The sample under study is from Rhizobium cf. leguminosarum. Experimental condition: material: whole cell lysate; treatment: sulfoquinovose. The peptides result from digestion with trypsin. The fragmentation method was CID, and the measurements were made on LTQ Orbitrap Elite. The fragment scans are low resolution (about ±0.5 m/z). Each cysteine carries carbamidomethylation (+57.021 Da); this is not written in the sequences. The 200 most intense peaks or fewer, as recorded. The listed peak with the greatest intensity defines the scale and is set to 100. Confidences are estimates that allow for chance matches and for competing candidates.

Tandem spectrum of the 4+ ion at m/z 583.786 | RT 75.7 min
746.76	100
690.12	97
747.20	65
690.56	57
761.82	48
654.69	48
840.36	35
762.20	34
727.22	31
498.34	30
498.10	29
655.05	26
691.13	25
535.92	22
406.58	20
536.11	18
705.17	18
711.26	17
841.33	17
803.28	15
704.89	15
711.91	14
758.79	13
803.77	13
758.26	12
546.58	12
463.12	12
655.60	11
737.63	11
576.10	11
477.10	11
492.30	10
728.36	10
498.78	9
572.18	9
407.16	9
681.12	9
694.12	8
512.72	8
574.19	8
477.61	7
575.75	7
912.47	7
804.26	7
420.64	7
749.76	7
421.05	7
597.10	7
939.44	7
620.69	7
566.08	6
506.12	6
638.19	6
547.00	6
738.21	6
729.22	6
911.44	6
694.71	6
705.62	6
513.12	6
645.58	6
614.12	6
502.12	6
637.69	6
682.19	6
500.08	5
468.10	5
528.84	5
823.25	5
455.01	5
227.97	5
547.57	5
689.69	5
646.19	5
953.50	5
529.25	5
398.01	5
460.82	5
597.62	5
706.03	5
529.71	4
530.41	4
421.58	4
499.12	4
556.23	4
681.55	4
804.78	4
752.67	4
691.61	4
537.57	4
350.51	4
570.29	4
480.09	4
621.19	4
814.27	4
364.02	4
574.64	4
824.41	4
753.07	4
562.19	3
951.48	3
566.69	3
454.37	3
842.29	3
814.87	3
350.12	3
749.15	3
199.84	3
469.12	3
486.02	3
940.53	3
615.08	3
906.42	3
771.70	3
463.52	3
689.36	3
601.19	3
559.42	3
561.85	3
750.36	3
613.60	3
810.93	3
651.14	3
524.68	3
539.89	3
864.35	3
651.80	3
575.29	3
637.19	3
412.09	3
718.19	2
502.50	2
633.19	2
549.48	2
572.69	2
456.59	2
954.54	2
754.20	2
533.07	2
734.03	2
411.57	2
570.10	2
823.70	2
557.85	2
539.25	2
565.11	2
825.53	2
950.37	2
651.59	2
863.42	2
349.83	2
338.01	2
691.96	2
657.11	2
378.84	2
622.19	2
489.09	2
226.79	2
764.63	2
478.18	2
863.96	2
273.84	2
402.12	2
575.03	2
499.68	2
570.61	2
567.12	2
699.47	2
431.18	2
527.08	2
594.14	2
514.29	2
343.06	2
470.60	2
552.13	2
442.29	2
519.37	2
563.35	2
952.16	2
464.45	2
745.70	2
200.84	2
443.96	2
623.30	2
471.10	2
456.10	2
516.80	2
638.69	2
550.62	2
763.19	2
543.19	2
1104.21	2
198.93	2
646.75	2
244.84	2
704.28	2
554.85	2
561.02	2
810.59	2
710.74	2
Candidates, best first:
#1 LSHEFIILADTGESEVFCHK, confident, 99%
PTMs: only the fixed ones
Explained intensity: 29%
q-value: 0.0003
Neutral mass: 2331.115 Da
Peak identities:
546.58 → y9^2+
654.69 → y11^2+ +DT
690.56 → y12^2+ +A
746.76 → y13^2+ +L
498.34 → y13^3+
803.28 → y14^2+ +I
535.92 → y14^3+
711.26 → y18^3+
338.01 → b3 +LSH
614.12 → b5 +EF
727.22 → b6 +I
840.36 → b7 +I
953.50 → b8 +L
477.10 → b8^2+
704.89 → b13-H2O^2+
615.08 → b5 isotope
728.36 → b6 isotope
841.33 → b7 isotope
954.54 → b8 isotope